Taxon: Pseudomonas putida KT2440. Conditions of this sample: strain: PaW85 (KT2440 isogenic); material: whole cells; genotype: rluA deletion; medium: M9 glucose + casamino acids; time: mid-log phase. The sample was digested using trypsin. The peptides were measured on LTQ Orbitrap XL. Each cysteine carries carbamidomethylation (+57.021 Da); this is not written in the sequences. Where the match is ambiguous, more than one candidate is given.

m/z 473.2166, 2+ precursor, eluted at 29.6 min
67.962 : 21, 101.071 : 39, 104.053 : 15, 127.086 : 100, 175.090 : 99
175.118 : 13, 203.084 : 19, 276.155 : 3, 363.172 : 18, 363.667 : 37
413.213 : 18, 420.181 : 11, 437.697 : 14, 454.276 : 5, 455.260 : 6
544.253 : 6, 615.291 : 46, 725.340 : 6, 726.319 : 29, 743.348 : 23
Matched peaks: 276.155 (y2+); 413.213 (y3+); 544.253 (y4+); 615.291 (y5+); 743.348 (y6+); 437.697 (y7++); 203.084 (b2+); 725.340 (y6-H2O+); 726.319 (y6-NH3+); 363.172 (y6-H2O++); 363.667 (y6-NH3++); 175.090 (a2+); 101.071 (imm. Q); 104.053 (imm. M)
Best candidate: AMQAMHEK (high, 99%)
Modified residues: none
Chemical formula: C38H64N12O12S2
Monoisotopic mass: 944.4208 Da
Mass error: -2.3 ppm
Share of listed intensity explained: 71%
Cleavages seen: 6 of 7
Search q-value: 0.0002
Residues whose order the peaks leave open: E7-K8